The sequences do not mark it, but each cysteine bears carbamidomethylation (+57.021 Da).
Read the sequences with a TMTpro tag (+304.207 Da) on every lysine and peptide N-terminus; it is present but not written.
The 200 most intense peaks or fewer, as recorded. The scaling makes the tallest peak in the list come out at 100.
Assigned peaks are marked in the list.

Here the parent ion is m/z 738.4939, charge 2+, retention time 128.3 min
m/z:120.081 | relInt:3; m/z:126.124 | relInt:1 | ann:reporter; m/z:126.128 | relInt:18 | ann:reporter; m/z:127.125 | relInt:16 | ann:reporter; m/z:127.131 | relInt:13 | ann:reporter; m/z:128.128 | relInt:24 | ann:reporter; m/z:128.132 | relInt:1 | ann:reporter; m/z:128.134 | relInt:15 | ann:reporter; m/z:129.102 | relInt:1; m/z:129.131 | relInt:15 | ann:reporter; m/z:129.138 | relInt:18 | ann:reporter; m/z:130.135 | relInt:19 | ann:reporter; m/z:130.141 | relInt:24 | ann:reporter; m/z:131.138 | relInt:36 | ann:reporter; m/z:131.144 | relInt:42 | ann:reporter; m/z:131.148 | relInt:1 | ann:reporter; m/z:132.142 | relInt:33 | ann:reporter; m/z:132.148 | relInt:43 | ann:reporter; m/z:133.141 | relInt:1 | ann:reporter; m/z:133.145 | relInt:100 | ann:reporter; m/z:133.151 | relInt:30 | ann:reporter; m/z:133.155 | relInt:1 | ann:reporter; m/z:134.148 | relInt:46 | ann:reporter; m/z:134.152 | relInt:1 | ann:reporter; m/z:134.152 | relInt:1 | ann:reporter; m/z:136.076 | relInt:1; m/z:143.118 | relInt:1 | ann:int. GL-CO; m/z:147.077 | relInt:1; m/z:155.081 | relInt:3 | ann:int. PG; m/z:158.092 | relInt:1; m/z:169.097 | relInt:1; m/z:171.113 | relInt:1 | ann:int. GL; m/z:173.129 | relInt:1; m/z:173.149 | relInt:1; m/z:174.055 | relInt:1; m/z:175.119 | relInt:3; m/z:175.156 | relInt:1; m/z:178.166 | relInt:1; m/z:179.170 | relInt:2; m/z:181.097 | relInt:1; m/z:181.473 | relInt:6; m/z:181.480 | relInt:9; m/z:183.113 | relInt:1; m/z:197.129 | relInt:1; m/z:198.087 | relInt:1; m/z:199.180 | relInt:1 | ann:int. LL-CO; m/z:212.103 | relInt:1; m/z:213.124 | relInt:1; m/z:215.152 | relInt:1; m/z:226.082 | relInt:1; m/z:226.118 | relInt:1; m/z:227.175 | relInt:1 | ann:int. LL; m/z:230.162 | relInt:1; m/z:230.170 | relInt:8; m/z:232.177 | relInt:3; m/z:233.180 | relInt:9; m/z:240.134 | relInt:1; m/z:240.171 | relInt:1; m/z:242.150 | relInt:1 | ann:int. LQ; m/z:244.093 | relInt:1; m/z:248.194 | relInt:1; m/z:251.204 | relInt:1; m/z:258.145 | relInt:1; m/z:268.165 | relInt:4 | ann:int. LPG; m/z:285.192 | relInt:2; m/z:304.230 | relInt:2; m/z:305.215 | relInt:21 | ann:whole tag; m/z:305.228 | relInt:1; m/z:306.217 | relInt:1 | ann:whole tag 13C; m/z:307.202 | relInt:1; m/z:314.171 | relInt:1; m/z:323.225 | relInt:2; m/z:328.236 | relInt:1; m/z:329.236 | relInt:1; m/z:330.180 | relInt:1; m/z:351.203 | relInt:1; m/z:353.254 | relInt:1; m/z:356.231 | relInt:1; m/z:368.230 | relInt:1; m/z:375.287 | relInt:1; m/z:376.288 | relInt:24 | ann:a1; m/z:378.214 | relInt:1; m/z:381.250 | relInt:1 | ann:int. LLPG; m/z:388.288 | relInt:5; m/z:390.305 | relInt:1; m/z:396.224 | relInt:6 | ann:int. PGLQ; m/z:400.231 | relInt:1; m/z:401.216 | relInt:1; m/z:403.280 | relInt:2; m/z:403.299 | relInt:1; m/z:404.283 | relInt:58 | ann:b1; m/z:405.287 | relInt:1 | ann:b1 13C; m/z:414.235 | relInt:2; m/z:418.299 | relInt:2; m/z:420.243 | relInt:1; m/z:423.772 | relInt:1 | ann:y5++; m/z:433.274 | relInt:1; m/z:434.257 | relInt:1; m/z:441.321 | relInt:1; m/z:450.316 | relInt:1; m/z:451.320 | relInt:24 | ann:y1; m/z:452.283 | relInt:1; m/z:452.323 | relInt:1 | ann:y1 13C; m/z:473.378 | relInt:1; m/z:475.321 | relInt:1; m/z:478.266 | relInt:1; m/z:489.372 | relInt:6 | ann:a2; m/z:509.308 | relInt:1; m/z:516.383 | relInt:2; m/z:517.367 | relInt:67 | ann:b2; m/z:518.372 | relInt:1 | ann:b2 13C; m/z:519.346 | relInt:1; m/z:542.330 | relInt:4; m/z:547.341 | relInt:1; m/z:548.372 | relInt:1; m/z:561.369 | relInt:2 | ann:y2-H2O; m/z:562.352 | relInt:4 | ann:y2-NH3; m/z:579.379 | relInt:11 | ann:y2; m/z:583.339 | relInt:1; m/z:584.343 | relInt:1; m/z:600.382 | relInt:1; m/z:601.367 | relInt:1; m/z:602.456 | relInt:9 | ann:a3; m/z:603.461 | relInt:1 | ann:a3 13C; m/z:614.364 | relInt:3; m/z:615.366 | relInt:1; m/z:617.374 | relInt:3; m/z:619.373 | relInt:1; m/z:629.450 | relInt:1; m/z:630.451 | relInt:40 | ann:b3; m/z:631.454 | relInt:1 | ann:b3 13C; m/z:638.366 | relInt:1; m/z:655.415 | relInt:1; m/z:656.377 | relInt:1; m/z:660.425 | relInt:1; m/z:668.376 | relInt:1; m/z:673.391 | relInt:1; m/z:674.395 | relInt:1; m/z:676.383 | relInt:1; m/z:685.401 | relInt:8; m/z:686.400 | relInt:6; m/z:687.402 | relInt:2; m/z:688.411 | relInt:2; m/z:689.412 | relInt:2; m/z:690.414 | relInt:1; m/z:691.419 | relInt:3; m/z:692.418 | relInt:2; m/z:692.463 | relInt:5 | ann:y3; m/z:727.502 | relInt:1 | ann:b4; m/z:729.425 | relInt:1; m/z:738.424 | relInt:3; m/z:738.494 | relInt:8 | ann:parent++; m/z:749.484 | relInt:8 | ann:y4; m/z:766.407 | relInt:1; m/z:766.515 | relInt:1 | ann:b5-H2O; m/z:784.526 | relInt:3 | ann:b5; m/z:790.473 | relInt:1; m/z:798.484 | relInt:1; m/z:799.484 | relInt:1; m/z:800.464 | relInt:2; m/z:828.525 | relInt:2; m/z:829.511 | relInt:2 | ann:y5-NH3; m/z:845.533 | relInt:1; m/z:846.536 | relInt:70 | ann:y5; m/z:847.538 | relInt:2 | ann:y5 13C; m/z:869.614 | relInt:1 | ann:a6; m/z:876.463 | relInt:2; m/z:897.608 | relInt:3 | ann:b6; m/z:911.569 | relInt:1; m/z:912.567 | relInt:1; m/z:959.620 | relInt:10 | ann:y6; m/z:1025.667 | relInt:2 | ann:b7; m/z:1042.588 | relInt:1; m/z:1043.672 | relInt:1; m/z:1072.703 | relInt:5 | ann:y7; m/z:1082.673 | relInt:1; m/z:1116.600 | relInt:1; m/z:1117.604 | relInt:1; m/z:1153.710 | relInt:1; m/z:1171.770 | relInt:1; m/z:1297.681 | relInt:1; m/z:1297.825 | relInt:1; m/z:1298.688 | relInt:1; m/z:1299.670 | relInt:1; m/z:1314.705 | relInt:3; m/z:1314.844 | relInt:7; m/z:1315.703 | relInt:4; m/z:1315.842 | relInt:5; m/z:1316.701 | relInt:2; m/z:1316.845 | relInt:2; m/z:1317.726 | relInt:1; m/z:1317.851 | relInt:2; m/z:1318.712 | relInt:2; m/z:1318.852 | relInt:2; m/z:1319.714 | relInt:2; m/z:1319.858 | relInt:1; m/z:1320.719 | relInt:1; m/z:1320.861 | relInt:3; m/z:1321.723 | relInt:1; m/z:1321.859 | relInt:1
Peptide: VLLPGLQK
How sure: 99%
Alternatives: none in contention
Mods: only the fixed ones
Molecular formula: C57[13C]14H124N12[15N]4O16
Theoretical neutral mass: 1474.9732 Da
Share of listed intensity explained: 81%
Bond coverage: 7 of 7
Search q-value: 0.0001
Stretches of unproven order: none

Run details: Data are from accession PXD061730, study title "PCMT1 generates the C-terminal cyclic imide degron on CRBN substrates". The study's record names Homo sapiens and Mus musculus. The study tests whether the enzyme PCMT1 forms the C-terminal cyclic imide degron recognised by cereblon (CRBN), and how PCMT1 and CRBN regulate substrates such as GLUL and PPA1. The deposited runs are high-pH fractions of one TMT-multiplexed proteome of hippocampus from wild-type and Crbn knockout mice, with 4 mice per genotype. Proteolysis was carried out with trypsin. The mass spectrometer used was Orbitrap Eclipse, with HCD as the fragmentation method.